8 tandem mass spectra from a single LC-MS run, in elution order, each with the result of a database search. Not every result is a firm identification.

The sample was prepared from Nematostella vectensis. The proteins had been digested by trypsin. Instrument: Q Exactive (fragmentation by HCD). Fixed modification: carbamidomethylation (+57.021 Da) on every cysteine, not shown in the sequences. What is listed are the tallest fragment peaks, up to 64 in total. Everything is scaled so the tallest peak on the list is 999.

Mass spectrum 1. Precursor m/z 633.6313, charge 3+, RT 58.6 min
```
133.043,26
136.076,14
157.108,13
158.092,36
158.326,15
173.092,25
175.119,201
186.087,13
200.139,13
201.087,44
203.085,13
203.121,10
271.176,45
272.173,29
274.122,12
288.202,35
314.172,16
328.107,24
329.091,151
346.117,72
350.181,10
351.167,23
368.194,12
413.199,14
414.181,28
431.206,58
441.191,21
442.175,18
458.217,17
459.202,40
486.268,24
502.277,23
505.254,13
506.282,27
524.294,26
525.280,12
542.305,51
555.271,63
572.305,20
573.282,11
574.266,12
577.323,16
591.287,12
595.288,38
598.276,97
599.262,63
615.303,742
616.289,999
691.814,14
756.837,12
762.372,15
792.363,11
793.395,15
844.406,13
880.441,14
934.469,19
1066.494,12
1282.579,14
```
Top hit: AEIAMVDTGESSEAPHPR at M+2
Assignment confidence: 90%
Mods: none
Formula: C78H125N23O30S
Fragment ions: {"175.119": "y1", "201.087": "b2", "158.092": "y1-NH3", "272.173": "y2", "506.282": "y4", "173.092": "a2", "577.323": "y5", "314.172": "b3", "793.395": "y7", "880.441": "y8", "1282.579": "y12", "157.108": "y1-H2O", "756.837": "y14++", "1066.494": "y10", "792.363": "y15++"}

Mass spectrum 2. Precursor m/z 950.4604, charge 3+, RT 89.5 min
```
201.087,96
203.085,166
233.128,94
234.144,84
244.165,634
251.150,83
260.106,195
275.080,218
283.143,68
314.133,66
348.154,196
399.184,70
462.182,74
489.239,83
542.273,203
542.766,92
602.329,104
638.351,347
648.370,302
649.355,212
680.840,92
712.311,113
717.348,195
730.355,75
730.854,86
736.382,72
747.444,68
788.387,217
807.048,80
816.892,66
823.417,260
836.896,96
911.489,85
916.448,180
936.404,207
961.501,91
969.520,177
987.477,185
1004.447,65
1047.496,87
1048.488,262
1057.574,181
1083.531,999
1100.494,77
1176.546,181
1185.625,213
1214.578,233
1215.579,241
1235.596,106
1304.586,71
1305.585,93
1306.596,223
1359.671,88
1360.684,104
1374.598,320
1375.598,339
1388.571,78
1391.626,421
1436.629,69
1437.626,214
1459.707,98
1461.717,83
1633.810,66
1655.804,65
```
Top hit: LKGVYSPTDPTEAICMPYSSGTTGVSK at M+3
Assignment confidence: 90%
Mods: only the fixed ones
Formula: C123H196N30O43S2
Fragment ions: {"1083.531": "y11", "1375.598": "y13 isotope", "1374.598": "y13", "648.370": "b6", "823.417": "y9", "1215.579": "y12 isotope", "1214.578": "y12", "649.355": "y7", "542.273": "y11++", "348.154": "int. YSP", "1360.684": "b13 isotope", "961.501": "b9", "1359.671": "b13", "1047.496": "b19-NH3++", "234.144": "y2", "736.382": "y8", "399.184": "int. PTEA", "314.133": "int. PTD", "816.892": "b15++"}

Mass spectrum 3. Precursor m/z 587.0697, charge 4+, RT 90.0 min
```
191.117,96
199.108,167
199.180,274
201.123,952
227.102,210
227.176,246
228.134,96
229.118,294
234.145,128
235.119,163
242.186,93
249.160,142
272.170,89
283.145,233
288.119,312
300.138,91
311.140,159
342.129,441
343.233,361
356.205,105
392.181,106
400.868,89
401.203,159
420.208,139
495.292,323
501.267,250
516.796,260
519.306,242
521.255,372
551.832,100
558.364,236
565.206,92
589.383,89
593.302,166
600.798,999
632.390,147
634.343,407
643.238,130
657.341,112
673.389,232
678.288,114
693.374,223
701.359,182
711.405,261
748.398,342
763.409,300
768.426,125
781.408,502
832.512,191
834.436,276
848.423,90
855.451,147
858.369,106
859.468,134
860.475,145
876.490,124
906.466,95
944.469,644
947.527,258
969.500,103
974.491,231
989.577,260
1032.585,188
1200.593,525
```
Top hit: [+43.0058]-LKPHLLSAEIPEDWDSKPVK
Assignment confidence: 35%
Alternatives: LK[+43.0058]PHLLSAEIPEDWDSKPVK [5%]; other [60%]
Fragment ions (best match): {"600.798": "y10++", "1200.593": "y10", "342.129": "int. PED", "343.233": "y3", "288.119": "int. SAE", "516.796": "b9++", "519.306": "b4", "558.364": "y5", "673.389": "y6", "974.491": "y8", "832.512": "b7", "1032.585": "b9", "401.203": "int. LSAE", "632.390": "b5", "860.475": "y7 isotope", "249.160": "b6+++", "859.468": "y7", "643.238": "int. PEDWD", "657.341": "y11++", "848.423": "y15-H2O++", "400.868": "y10+++"}

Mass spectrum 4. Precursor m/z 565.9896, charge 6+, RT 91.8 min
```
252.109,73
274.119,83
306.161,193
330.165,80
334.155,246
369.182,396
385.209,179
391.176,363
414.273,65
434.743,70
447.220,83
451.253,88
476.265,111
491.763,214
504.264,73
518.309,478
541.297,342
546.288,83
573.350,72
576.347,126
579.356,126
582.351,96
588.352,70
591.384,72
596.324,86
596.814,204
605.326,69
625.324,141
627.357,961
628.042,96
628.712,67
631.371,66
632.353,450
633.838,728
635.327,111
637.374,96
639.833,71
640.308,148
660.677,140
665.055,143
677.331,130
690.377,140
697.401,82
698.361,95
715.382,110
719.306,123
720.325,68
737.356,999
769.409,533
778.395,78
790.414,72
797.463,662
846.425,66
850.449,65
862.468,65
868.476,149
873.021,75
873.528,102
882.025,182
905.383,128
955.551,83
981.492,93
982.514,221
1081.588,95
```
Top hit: LDTLKTKLHVKPSISTFTLGQVNVHNPFVR at M+1
Assignment confidence: 90%
Mods: none
Formula: C155H253N43O42
Fragment ions: {"633.838": "y11++", "769.409": "y6", "518.309": "y4", "632.353": "y5", "541.297": "y9++", "982.514": "y8", "491.763": "y8++", "596.814": "y10-NH3++", "882.025": "b16++", "385.209": "y6++", "868.476": "y7", "625.324": "y11-NH3++", "690.377": "y12++", "873.528": "b16-H2O++ isotope", "637.374": "b17+++", "1081.588": "y9", "955.551": "b17++", "330.165": "b3", "873.021": "b16-H2O++", "434.743": "y7++", "588.352": "b16+++", "605.326": "y10++"}

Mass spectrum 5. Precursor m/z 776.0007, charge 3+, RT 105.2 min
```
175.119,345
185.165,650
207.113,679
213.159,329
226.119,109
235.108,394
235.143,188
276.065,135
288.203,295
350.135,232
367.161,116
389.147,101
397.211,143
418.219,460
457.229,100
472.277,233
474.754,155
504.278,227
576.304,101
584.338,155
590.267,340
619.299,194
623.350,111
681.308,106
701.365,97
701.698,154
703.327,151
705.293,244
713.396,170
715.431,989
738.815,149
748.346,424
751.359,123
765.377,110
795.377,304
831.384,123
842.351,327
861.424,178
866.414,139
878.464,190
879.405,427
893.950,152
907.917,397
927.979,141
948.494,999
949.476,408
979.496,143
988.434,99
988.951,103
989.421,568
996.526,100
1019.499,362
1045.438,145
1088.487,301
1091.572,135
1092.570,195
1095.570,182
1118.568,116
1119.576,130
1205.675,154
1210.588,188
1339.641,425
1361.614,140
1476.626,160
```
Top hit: YADCGPALDCIVFHDGDGWR at M+2
Assignment confidence: 99%
Mods: only the fixed ones
Formula: C101H142N28O32S2
Fragment ions: {"207.113": "a2", "989.421": "y8", "418.219": "y3", "879.405": "y15++", "907.917": "y16++", "235.108": "b2", "175.119": "y1", "590.267": "y5", "842.351": "y7", "1088.487": "y9", "705.293": "y6", "350.135": "b3", "1476.626": "y12", "738.815": "y12++", "1045.438": "y18++", "397.211": "int. PALD", "1361.614": "y11", "226.119": "int. GPA", "681.308": "y11++", "389.147": "int. LDC"}

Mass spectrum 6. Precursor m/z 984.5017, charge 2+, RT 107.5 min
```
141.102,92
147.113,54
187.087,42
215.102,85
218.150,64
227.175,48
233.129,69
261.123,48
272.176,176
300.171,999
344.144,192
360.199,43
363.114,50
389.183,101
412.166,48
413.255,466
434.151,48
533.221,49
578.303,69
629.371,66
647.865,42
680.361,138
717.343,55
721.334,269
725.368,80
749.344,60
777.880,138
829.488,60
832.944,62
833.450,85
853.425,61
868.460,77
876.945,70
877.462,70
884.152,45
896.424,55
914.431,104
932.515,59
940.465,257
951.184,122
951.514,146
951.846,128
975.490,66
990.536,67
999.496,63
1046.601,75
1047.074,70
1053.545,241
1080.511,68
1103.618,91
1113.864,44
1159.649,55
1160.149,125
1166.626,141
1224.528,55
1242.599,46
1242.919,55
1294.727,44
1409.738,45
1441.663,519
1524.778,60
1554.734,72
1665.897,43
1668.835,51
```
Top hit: VDEVDDKLLSQFAFNAR at M+1
Assignment confidence: 99%
Mods: none
Formula: C87H135N23O29
Fragment ions: {"940.465": "y8", "1053.545": "y9", "344.144": "b3", "1166.626": "y10", "914.431": "b8", "215.102": "b2", "725.368": "y6", "876.945": "y15++", "578.303": "y5", "975.490": "p-NH3++", "853.425": "y7", "1524.778": "y13", "896.424": "b8-H2O", "1242.599": "b11", "1409.738": "y12", "1294.727": "y11", "360.199": "y3", "647.865": "y11++"}

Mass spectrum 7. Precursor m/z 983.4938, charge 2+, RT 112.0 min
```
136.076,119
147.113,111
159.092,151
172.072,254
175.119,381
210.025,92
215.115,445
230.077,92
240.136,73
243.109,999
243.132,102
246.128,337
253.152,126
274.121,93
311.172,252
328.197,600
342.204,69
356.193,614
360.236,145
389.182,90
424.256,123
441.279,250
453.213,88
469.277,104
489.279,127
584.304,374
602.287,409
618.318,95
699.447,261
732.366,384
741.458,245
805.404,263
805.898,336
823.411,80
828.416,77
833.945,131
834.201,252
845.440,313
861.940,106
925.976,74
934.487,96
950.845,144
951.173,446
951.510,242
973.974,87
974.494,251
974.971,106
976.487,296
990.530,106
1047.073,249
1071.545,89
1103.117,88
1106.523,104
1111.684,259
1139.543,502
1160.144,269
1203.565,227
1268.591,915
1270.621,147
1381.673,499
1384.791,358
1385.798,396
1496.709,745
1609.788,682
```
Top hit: GGGAILDIEYMLNEEGKR at M+1
Assignment confidence: 99%
Mods: none
Formula: C84H137N23O29S
Fragment ions: {"243.109": "b4", "1268.591": "y10", "1496.709": "y12", "1609.788": "y13", "356.193": "b5", "328.197": "a5", "1139.543": "y9", "1381.673": "y11", "215.115": "a4", "732.366": "y6", "175.119": "y1", "584.304": "b7", "845.440": "y7", "976.487": "y8", "805.404": "y13++", "172.072": "b3", "441.279": "a6", "360.236": "y3", "489.279": "y4", "136.076": "immonium Y", "861.940": "y14++", "469.277": "b6", "243.132": "int. IE", "618.318": "y5", "973.974": "p-H2O++", "828.416": "y7-NH3", "925.976": "y16++", "342.204": "int. ILD"}

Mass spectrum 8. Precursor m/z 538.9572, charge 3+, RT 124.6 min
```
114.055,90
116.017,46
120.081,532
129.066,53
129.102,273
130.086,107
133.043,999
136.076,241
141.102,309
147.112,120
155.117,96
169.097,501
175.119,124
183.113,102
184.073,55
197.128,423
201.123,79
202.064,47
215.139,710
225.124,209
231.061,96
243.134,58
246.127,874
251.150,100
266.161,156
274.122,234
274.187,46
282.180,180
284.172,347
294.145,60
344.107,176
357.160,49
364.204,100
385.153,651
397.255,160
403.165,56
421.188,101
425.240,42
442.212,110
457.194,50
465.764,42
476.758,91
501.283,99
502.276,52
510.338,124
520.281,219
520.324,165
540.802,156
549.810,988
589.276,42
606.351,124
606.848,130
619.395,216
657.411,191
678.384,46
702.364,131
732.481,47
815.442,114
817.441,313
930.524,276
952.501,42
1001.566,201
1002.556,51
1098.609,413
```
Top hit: ELCLPALCFILHK at M+1
Assignment confidence: 99%
Mods: only the fixed ones
Formula: C74H120N18O18S2
Fragment ions: {"133.043": "immonium C(cam)", "549.810": "y9++", "246.127": "int. LC-CO", "215.139": "a2", "385.153": "b3-H2O", "120.081": "immonium F", "169.097": "int. PA", "1098.609": "y9", "284.172": "y2", "817.441": "y6", "141.102": "int. PA-CO", "930.524": "y7", "129.102": "y1-H2O", "274.122": "int. LC", "225.124": "b2-H2O", "1001.566": "y8", "657.411": "y5", "282.180": "int. LPA", "397.255": "y3", "266.161": "y2-H2O", "702.364": "int. PALCFI", "606.848": "y10++ isotope", "606.351": "y10++", "510.338": "y4", "147.112": "y1", "442.212": "int. CLPA", "130.086": "y1-NH3", "421.188": "int. LCF", "251.150": "int. LH", "501.283": "y8++", "243.134": "b2", "403.165": "b3", "465.764": "y7++", "589.276": "int. PALCF"}